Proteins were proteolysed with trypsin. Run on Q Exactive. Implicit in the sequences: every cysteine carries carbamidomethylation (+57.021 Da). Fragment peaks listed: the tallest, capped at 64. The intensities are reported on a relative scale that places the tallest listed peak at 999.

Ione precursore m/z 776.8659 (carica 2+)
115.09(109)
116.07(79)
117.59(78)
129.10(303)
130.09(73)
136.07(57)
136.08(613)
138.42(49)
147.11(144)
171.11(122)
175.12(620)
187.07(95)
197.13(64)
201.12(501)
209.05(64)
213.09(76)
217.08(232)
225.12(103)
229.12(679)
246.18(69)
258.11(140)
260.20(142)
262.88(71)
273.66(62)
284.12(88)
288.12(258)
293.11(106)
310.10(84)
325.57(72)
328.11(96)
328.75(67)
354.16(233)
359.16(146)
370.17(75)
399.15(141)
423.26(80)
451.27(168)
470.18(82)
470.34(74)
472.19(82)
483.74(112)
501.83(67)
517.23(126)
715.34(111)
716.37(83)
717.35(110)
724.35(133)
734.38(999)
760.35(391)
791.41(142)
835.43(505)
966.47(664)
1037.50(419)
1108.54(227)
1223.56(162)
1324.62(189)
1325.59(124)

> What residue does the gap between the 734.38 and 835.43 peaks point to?
That is a gap of 101.05, so it matches threonine (T) (residue mass 101.05).

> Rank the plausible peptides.
VETDAAMTPGEYLR, 99%

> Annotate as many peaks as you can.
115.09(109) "none"
116.07(79) "none"
117.59(78) "none"
129.10(303) "none"
130.09(73) "none"
136.07(57) "none"
136.08(613) "imm. Y"
138.42(49) "none"
147.11(144) "none"
171.11(122) "none"
175.12(620) "y1"
187.07(95) "int(DA)"
197.13(64) "none"
201.12(501) "a2"
209.05(64) "none"
213.09(76) "none"
217.08(232) "int(TD)"
225.12(103) "none"
229.12(679) "b2"
246.18(69) "none"
258.11(140) "int(DAA)"
260.20(142) "none"
262.88(71) "none"
273.66(62) "none"
284.12(88) "int(PGE)"
288.12(258) "int(TDA)"
293.11(106) "int(EY)"
310.10(84) "none"
325.57(72) "none"
328.11(96) "none"
328.75(67) "none"
354.16(233) "none"
359.16(146) "int(TDAA)"
370.17(75) "none"
399.15(141) "none"
423.26(80) "none"
451.27(168) "y3"
470.18(82) "none"
470.34(74) "none"
472.19(82) "none"
483.74(112) "y8²⁺"
501.83(67) "none"
517.23(126) "none"
715.34(111) "none"
716.37(83) "y6-H2O"
717.35(110) "y6-NH3"
724.35(133) "none"
734.38(999) "y6"
760.35(391) "none"
791.41(142) "none"
835.43(505) "y7"
966.47(664) "y8"
1037.50(419) "y9"
1108.54(227) "y10"
1223.56(162) "y11"
1324.62(189) "y12"
1325.59(124) "none"